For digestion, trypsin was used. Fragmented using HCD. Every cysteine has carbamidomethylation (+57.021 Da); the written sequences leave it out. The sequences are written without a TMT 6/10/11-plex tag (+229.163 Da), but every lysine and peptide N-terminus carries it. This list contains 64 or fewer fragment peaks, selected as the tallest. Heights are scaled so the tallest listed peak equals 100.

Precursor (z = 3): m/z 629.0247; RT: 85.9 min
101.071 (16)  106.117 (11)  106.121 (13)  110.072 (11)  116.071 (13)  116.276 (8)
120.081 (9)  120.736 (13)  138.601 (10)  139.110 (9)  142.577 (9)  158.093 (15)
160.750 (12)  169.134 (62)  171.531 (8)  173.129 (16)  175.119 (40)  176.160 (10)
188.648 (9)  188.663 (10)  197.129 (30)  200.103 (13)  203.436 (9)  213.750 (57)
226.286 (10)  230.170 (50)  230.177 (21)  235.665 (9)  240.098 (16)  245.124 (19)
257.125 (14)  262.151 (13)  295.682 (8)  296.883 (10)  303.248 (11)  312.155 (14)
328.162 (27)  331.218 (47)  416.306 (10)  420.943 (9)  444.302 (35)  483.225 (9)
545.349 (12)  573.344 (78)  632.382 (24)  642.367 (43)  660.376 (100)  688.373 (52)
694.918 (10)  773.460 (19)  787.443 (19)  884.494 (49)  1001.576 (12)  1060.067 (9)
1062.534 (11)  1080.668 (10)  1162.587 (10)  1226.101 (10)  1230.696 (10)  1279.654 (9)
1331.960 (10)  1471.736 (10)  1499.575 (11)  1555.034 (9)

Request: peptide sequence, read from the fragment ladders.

Charge 3+ and m/z 629.0247 put the neutral mass of the precursor at 1884.052 Da.

y series read C-terminus first; origin at water plus a proton (19.018):
y1 175.119: +156.101 = R
y2 262.151: +87.032 = S
y? 688.373: +426.222 = a stretch that the mass alone does not identify
y? 787.443: +99.070 = V
y? 884.494: +97.051 = P
The whole peptide (MH+) lies 1000.57 above the last y ion, matching a stretch that the mass alone does not identify

Reading the b ions from the N-terminus, with a proton (1.007) as the start:
b1 331.218: +330.211 = T with the terminal +229.16
b2 444.302: +113.084 = L/I
b3 573.344: +129.042 = E
b4 660.376: +87.032 = S
b5 773.460: +113.084 = L/I
b7 1001.576: +228.116 = a gap, perhaps D + L/I, or E + V

These singly charged ions give only part of the sequence: TLESL<gap 228.116>PV<gap 426.222>SR. Mass does not tell L from I, so L stands for either.

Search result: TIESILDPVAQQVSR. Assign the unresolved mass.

LD weighs 228.111, for the gap of 228.116.
AQQV weighs 426.223, for the gap of 426.222.
Peptide mass: 1884.052 Da (calculated).

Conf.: 0.99
Fragment ions: 175.12 y1, 262.15 y2, 688.37 y6, 787.44 y7, 884.49 y8, 331.22 b1, 444.30 b2, 573.34 b3, 660.38 b4, 773.46 b5, 1001.58 b7, 158.09 y1-NH3, 245.12 y2-NH3, 642.37 b4-H2O, 416.31 a2, 545.35 a3, 632.38 a4, 169.13 int(PV-CO), 197.13 int(PV), 200.10 int(AQ), 257.13 int(QQ), 312.16 int(DPV), 328.16 int(AQQ), 101.07 Q immonium, 230.17 tag ion